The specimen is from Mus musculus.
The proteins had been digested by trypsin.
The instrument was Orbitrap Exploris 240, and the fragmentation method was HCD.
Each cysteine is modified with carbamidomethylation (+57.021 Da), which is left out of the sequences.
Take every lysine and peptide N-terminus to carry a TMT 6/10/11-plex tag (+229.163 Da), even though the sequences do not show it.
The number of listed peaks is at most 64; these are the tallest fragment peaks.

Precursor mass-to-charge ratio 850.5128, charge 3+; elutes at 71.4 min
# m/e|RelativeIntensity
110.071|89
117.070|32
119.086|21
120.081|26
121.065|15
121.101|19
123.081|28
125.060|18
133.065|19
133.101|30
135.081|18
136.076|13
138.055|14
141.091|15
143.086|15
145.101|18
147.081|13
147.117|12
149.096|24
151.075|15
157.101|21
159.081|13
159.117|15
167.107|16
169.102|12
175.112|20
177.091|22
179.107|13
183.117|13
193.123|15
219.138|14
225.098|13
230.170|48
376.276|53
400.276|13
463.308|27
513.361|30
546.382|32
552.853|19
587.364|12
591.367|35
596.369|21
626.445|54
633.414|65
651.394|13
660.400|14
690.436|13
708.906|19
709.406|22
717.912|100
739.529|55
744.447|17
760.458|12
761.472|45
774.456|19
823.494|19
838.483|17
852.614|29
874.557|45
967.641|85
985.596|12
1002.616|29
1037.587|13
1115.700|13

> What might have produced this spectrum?
* GLILLIDHSQDIQLQSGLK	99%

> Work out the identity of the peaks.
376.28 [y1], 546.38 [y3], 633.41 [y4], 761.47 [y5], 874.56 [y6], 1002.62 [y7], 1115.70 [y8], 400.28 [b2], 513.36 [b3], 626.45 [b4], 739.53 [b5], 852.61 [b6], 967.64 [b7], 552.85 [b8(2+)], 596.37 [b9(2+)], 660.40 [b10(2+)], 717.91 [b11(2+)], 774.46 [b12(2+)], 838.48 [b13(2+)], 744.45 [y5-NH3], 985.60 [y7-NH3], 587.36 [b9-H2O(2+)], 651.39 [b10-H2O(2+)], 708.91 [b11-H2O(2+)], 709.41 [b11-NH3(2+)], 225.10 [HS internal], 110.07 [immonium H], 230.17 [intact tag]

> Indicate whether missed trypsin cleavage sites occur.
Missed sites: 0.

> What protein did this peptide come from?
Microsomal triglyceride transfer protein large subunit (Mttp, O08601), residues 729 to 747.

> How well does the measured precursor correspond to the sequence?
Theoretical m/z = 850.5071, thus error = +6.7 ppm.